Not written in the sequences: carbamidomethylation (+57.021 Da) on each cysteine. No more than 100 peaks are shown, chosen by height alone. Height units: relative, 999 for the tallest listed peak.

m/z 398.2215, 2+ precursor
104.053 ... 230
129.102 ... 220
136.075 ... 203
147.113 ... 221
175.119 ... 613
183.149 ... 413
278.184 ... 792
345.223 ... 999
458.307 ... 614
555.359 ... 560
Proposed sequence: (pyro)-QEPLGIR - 99%
Mods: cyclisation to pyroglutamate on the N-terminus
Elemental formula: C35H58N10O11
Calculated mass: 794.4287 Da
Precursor mass error: -0.3 ppm
Share of listed intensity explained: 74%
Bonds covered: 4 of 6
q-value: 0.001
Source protein: Uncharacterized protein (BN1205_062550, B9Q6Q4)
Position in protein: 793-799
Order not fixed by the main ion series: Q1-E2, G5-I6
Assignments: 345.223 = y3 | 278.184 = y5++ | 458.307 = y4 | 175.119 = y1 | 555.359 = y5

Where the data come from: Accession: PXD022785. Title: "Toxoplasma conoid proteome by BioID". The specimen is from Toxoplasma gondii RH. Experimental condition: strain: RH Δku80 TATi; material: tachyzoites; treatment: biotin; dose: 150 µM; time: 24 h; medium: ED1 medium in human foreskin fibroblasts; extract: streptavidin pulldown. Protease: trypsin. Instrument: Q Exactive.